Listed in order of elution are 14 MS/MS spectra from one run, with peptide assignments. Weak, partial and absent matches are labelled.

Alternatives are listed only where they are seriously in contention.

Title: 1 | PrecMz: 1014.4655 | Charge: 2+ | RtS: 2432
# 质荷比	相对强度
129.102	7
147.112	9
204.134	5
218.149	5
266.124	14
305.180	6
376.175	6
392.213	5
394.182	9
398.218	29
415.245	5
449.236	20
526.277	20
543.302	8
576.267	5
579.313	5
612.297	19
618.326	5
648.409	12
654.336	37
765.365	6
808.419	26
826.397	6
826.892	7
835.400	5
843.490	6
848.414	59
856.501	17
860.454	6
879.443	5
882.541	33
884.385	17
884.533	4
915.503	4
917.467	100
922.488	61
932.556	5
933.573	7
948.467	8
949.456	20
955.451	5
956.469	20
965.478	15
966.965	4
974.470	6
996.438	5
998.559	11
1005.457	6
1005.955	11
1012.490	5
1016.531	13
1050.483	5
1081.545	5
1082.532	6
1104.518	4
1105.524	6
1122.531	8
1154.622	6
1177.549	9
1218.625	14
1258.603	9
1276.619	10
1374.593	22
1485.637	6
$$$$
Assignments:
  129.10 y1-H2O
  147.11 y1
  218.15 y2
  305.18 y3
  392.21 y4
  394.18 HQQ internal
  398.22 b3
  449.24 y5
  526.28 b4
  612.30 y6
  654.34 b5
  808.42 y8
  835.40 y16-H3PO4^2+
  879.44 b7
  884.39 y16^2+
  948.47 b8-H2O
  949.46 b8-NH3
  965.48 precursor-H3PO4^2+
  1005.46 precursor-H2O^2+
  1005.96 precursor-NH3^2+
  1122.53 b10-H3PO4
  1276.62 y13-H3PO4
  1374.59 y13
  1485.64 y14-NH3
Best hit: FIHQQPQSSS[+79.9663]PVYGSSAK
Reliability: 0.60
Runners-up: FIHQQPQSS[+79.9663]SPVYGSSAK, 0.20; FIHQQPQS[+79.9663]SSPVYGSSAK, 0.15

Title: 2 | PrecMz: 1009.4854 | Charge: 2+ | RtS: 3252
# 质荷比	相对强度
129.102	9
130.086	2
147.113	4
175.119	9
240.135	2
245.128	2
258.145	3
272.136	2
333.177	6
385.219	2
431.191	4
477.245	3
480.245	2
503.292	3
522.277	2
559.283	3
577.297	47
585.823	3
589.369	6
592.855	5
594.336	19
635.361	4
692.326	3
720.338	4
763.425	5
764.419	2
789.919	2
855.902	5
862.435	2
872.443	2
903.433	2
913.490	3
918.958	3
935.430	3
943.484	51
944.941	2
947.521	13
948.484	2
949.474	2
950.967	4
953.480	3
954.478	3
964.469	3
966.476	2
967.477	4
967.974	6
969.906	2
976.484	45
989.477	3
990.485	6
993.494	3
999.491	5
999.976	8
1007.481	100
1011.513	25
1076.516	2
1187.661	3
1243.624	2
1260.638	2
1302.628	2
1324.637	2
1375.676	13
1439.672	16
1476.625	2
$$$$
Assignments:
  129.10 y1-H2O
  130.09 y1-NH3
  147.11 y1
  258.15 y2-H2O
  272.14 b2
  333.18 y3
  385.22 b3
  431.19 PFGE internal
  480.25 y4
  522.28 b4
  559.28 y5-H2O
  577.30 y5
  635.36 b5
  692.33 y6
  720.34 b12^2+
  763.43 b6
  935.43 b16^2+
  950.97 y16^2+
  976.48 precursor-CH4SO^2+
  999.98 precursor-NH3^2+
  1260.64 b11-CH4SO
  1324.64 b11
  1375.68 b12-CH4SO
  1439.67 b12
Best hit: DRLHLQGQTM[+15.9949]QDPFGEK at M+2
Reliability: 0.99
Matched intensity: 38%

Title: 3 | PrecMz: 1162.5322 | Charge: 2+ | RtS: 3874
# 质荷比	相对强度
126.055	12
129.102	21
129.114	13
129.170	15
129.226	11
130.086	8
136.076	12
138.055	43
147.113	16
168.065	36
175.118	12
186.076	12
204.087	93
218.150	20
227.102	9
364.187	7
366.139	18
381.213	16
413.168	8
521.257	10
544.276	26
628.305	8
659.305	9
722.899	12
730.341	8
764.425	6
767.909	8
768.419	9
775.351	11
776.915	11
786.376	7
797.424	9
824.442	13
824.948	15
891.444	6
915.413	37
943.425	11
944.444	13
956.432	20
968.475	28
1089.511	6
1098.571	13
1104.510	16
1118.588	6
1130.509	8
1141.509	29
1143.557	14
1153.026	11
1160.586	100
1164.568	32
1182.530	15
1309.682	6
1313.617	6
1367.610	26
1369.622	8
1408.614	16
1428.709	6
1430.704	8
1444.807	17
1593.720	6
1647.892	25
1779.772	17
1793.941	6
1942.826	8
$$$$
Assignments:
  129.10 y1-H2O
  129.11 immonium R
  130.09 y1-NH3
  136.08 immonium Y
  147.11 y1
  218.15 y2
  364.19 y3-NH3
  381.21 y3
  413.17 PEAD internal
  544.28 y4
  628.31 b6
  659.31 y5
  730.34 y6
  786.38 b8
  915.41 b9
  956.43 y8
  1104.51 y20^2+
  1141.51 b11
  1153.03 precursor-H2O^2+
  1182.53 y10
  1367.61 b13
  1408.61 y12
  1593.72 b15
  1779.77 b17
  1942.83 b18
Best hit: DRVAGESAEPEPEPEADYYAK at M+1
Reliability: 0.99
Matched intensity: 36%

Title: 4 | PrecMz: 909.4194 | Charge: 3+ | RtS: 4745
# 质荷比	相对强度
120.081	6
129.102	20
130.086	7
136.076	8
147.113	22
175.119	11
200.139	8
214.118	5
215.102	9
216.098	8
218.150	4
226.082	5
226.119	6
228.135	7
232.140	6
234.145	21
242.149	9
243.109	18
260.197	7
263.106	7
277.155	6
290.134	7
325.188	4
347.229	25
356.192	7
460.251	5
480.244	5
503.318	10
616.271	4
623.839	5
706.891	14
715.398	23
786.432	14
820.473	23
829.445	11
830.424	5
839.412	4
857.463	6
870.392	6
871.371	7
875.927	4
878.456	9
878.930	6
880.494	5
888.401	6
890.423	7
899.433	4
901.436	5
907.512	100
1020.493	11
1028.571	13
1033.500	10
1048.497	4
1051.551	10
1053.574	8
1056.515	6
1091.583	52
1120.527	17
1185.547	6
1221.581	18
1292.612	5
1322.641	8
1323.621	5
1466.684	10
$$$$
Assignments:
  129.10 y1-H2O
  130.09 y1-NH3
  147.11 y1
  215.10 b2
  234.15 y2
  347.23 y3
  503.32 y5
  715.40 y7
  829.45 y8
  870.39 b8-H2O
  871.37 b8-NH3
  888.40 b8
  1033.50 y10
  1120.53 y11
  1221.58 y12
  1292.61 y13
Best hit: VDSEENTLNSQTNATSGM[+15.9949]NPDGVLSK at M+2
Reliability: 0.80

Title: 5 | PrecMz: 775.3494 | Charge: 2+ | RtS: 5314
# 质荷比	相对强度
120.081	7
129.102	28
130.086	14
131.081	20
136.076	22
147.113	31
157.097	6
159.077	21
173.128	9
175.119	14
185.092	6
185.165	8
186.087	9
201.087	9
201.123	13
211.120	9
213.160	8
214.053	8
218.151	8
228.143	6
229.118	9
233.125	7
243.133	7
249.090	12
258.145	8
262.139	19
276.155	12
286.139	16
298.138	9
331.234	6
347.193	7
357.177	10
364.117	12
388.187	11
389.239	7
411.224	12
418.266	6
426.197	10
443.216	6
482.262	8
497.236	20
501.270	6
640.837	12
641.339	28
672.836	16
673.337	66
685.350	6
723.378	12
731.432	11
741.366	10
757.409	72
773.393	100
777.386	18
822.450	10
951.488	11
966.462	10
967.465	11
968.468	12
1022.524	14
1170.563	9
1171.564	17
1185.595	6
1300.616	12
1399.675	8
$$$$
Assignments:
  120.08 immonium F
  136.08 immonium Y
  175.12 y1
  185.09 b2-CH4SO
  249.09 b2
  364.12 b3
  723.38 y6
  822.45 y7
  951.49 y8
  1022.52 y9
  1185.60 y10
  1300.62 y11
Best hit: TM[+15.9949]DYAEVSNTFVR at M+1
Reliability: 0.90
Matched intensity: 15%

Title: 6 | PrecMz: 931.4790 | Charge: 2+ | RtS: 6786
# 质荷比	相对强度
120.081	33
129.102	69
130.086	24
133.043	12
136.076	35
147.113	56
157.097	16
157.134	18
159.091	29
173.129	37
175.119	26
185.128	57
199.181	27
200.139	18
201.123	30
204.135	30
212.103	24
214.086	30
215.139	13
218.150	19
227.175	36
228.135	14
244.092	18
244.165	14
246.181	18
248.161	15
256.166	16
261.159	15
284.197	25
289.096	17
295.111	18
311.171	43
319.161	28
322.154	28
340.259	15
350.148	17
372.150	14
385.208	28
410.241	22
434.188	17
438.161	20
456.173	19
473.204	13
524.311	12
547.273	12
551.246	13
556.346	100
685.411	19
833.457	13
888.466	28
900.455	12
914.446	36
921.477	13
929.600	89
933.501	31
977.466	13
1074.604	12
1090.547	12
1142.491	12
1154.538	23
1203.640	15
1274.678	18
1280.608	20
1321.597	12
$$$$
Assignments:
  129.10 y1-H2O
  130.09 y1-NH3
  147.11 y1
  244.09 b2
  246.18 y2
  372.15 b3
  456.17 b4-NH3
  473.20 b4
  833.46 y7
  921.48 precursor-H2O^2+
  1074.60 y9
  1203.64 y10
  1274.68 y11
Best hit: QDQTLAELQNNM[+15.9949]VLVK at M+2
Reliability: 0.90
Matched intensity: 19%

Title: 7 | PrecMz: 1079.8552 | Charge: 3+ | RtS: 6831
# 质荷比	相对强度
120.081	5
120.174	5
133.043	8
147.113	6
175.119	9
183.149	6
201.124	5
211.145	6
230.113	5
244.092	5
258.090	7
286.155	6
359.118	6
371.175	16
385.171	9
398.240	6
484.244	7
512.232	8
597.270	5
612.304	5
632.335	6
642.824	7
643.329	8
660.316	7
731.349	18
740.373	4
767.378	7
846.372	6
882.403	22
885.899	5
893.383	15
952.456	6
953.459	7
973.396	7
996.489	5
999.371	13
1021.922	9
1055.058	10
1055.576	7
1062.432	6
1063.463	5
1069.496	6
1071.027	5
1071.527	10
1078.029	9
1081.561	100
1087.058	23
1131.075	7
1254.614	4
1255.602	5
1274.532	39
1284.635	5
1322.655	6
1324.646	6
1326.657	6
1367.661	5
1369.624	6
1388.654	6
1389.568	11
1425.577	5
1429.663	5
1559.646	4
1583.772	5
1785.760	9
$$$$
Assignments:
  147.11 y1
  385.17 b4-H2O
  398.24 y4
  484.24 b5-H2O
  1055.06 y22-CH4SO^2+
  1063.46 b11
  1087.06 y22^2+
  1322.66 y13
  1367.66 y28^2+
Best hit: DSLSVSSNDASPPASVASLQPHM[+15.9949]IGAQSSPGPK at M+2
Reliability: 0.55

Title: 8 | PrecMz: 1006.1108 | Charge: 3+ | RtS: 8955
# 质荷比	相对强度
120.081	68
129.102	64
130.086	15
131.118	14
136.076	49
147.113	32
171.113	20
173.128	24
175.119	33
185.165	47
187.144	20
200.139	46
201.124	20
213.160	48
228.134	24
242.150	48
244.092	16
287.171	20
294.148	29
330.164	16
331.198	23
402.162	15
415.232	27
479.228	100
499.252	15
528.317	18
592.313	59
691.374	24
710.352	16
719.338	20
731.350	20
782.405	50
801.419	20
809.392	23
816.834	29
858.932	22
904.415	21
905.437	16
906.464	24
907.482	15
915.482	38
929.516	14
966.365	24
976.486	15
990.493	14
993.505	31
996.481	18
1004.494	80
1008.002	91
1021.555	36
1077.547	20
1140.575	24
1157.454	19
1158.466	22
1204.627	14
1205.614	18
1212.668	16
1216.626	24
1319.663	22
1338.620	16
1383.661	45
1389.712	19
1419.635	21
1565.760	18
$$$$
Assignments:
  120.08 immonium F
  129.10 y1-H2O
  130.09 y1-NH3
  136.08 immonium Y
  147.11 y1
  200.14 b2
  244.09 GGE internal
  287.17 b3
  294.15 y2
  415.23 y4-CH4SO
  479.23 y4
  499.25 b5
  528.32 y5-CH4SO
  592.31 y5
  691.37 y6
  719.34 b7
  816.83 b14^2+
  906.46 y8
  976.49 y9-NH3
  993.51 y9
  1140.58 y10
  1157.45 b10
  1158.47 b10 13C
  1205.61 y11-CH4SO
  1319.66 y13-CH4SO
  1383.66 y13
Best hit: KASPDGYDC[+57.0215]YFDNVGGEFSNTVIGQM[+15.9949]K at M+1
Reliability: 0.95
Matched intensity: 45%

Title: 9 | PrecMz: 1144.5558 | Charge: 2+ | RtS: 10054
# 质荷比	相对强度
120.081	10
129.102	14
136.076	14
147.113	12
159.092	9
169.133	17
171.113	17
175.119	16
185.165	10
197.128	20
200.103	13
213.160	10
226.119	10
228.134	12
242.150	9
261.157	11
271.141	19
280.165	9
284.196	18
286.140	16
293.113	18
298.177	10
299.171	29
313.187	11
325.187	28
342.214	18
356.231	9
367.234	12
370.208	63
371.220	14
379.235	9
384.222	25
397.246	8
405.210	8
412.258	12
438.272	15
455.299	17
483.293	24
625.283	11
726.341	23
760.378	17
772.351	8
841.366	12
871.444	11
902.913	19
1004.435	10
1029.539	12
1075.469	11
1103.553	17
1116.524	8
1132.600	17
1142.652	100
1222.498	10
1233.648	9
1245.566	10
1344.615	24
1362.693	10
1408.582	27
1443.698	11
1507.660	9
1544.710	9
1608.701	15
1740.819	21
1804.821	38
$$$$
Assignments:
  136.08 immonium Y
  159.09 immonium W
  171.11 b2
  175.12 y1
  200.10 AGA internal
  226.12 GAP internal
  242.15 IAG internal
  280.17 PVT-H2O internal
  284.20 b3
  298.18 PVT internal
  313.19 AIAG internal
  325.19 GAPV internal
  397.25 PVTV internal
  405.21 y3
  412.26 b5
  455.30 a6
  483.29 b6
  726.34 y6
  841.37 y7
  902.91 y15^2+
  1004.44 y8
  1075.47 y9
  1222.50 y10
  1408.58 y11
  1507.66 y12
  1544.71 y13-CH4SO
  1608.70 y13
  1740.82 y15-CH4SO
  1804.82 y15
Best hit: VAIAGAPVTVWM[+15.9949]AYDTGYTER at M+1
Reliability: 0.99
Matched intensity: 41%

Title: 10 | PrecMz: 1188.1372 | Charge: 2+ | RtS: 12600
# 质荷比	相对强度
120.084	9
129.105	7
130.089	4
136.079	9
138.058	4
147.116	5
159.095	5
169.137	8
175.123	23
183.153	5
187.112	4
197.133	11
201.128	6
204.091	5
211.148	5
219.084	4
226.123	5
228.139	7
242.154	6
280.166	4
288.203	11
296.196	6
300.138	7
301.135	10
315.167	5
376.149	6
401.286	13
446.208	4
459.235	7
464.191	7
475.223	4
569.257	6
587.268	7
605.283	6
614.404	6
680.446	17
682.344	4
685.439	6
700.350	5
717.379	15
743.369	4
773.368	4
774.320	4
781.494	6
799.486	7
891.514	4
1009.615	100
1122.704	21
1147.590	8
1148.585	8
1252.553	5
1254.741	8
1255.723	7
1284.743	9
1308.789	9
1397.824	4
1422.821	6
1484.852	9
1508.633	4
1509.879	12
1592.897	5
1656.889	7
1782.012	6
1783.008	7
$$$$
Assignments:
  288.20 y2
  401.29 y3
  587.27 b6-H2O
  605.28 b6
  614.40 y5
  685.44 y6
  700.35 b7-H2O
  799.49 y7
  1009.62 y9
  1122.70 y10
  1252.55 b11
  1308.79 y11
  1422.82 y12
  1509.88 y13
  1592.90 y14-CH4SO
  1656.89 y14
Best hit: LSSDTTLM[+15.9949]SNWLPLNANVLLR at M+1
Reliability: 0.99
Matched intensity: 41%

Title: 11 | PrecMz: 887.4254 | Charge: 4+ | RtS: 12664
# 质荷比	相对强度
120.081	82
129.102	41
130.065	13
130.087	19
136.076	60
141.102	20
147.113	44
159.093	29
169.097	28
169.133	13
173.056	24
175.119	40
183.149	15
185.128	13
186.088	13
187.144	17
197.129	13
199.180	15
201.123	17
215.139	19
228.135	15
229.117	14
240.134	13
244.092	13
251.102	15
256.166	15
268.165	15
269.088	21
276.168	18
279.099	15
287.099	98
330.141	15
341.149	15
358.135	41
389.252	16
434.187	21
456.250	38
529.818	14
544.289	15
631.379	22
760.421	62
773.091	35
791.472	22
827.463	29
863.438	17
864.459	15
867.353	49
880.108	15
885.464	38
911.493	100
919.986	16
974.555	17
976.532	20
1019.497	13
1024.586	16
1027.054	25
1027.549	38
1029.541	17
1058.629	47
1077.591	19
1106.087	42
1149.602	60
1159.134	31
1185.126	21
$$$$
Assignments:
  175.12 y1
  240.13 b2-H2O
  276.17 y2
  389.25 y3
  631.38 y5
  760.42 y6
  974.56 y8
Best hit: EKVADEDDVDNEEAALLHEEATM[+15.9949]TIEELLTR at M+2
Reliability: 0.55

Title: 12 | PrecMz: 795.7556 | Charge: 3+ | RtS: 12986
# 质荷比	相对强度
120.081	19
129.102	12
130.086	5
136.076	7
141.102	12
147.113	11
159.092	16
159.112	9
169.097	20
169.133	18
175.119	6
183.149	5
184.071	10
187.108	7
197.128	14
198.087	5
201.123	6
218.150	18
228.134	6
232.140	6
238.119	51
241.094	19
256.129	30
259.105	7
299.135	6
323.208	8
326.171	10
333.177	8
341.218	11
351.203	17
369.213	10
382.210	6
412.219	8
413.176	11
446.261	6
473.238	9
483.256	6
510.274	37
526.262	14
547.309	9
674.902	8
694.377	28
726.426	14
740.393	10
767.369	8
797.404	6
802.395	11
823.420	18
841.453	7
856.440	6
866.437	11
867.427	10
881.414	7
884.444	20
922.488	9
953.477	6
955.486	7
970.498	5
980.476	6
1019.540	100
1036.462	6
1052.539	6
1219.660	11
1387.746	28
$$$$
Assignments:
  120.08 immonium F
  129.10 y1-H2O
  130.09 y1-NH3
  141.10 PA-CO internal
  147.11 y1
  169.10 PA internal
  169.13 VP-CO internal
  184.07 b2-H2O
  197.13 VP internal
  201.12 y2-NH3
  218.15 y2
  228.13 LN internal
  238.12 PAS-H2O internal
  241.09 b3-H2O
  256.13 PAS internal
  259.11 b3
  299.14 SGPG internal
  326.17 PVE internal
  333.18 y3
  369.21 PASL internal
  382.21 PGLN internal
  413.18 b5
  446.26 y4
  473.24 PVEF internal
  483.26 PGLNT internal
  510.27 y9^2+
  526.26 b6
  547.31 y5
  694.38 y6
  823.42 y7
  881.41 b10-H2O
  922.49 y8
  980.48 b11-H2O
  1019.54 y9
  1219.66 y11
  1387.75 y13
Best hit: [+43.0058]-ASGPGLNTTGVPASLPVEFTIDAK
Reliability: 0.90
Matched intensity: 71%

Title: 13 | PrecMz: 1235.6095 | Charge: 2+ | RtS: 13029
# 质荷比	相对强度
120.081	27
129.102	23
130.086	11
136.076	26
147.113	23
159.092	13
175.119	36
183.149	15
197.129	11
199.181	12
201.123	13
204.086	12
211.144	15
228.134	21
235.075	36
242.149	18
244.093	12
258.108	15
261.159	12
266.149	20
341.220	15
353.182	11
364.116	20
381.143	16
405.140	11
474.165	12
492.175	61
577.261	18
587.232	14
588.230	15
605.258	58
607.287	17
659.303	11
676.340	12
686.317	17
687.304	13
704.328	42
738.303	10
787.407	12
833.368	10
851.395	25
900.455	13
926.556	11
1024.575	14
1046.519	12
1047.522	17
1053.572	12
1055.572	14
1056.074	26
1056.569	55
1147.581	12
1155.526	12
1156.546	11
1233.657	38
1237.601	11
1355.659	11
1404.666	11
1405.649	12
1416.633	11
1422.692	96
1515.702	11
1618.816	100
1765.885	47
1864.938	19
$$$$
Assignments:
  120.08 immonium F
  129.10 y1-H2O
  130.09 y1-NH3
  147.11 y1
  197.13 PV internal
  235.08 b2
  242.15 QI internal
  258.11 EQ internal
  261.16 FL internal
  341.22 QIV internal
  364.12 b3
  474.17 b4-H2O
  492.18 b4
  577.26 a5
  588.23 b5-NH3
  605.26 b5
  607.29 y5
  686.32 b6-H2O
  687.30 b6-NH3
  704.33 b6
  851.40 b7
  1047.52 b9
  1155.53 y9
  1404.67 y12-H2O
  1405.65 y12-NH3
  1422.69 y12
  1618.82 y14
  1765.89 y15
  1864.94 y16
Best hit: SM[+15.9949]EQIVFPVPGIC[+57.0215]QFLTEETK at M+1
Reliability: 0.99
Matched intensity: 59%

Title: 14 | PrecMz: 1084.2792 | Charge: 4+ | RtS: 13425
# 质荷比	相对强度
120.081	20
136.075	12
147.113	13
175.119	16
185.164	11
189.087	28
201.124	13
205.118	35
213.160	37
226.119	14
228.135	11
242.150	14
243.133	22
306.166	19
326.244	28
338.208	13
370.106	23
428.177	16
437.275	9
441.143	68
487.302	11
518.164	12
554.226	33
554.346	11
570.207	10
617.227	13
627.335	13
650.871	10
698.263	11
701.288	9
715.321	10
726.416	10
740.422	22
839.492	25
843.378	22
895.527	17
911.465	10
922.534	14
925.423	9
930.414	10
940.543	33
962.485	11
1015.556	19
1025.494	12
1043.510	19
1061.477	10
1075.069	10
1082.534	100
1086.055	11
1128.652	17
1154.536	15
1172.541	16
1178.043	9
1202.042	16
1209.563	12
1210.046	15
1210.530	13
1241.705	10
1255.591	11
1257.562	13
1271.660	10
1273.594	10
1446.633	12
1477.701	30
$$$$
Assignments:
  136.08 immonium Y
  185.16 a2
  205.12 y2
  213.16 b2
  306.17 y3
  326.24 b3
  428.18 PQSD internal
  518.16 DC[+57.0215]NQ internal
  740.42 b7
  839.49 b8
  940.54 b9
  1477.70 y14
Best hit: VLLLDGEVTPYANTNNNAVDC[+57.0215]NQVQLPQSDSSLQSLETSV at M+1
Reliability: 0.35

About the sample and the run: The biological material was derived from Homo sapiens. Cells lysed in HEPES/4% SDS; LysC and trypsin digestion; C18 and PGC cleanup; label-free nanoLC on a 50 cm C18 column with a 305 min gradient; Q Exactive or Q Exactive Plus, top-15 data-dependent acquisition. Sample details: strain: SUM159; material: cancer cells; resistance: MZ1-resistant; extract: total proteome. The proteins were cleaved with trypsin. Peptides were fragmented with HCD.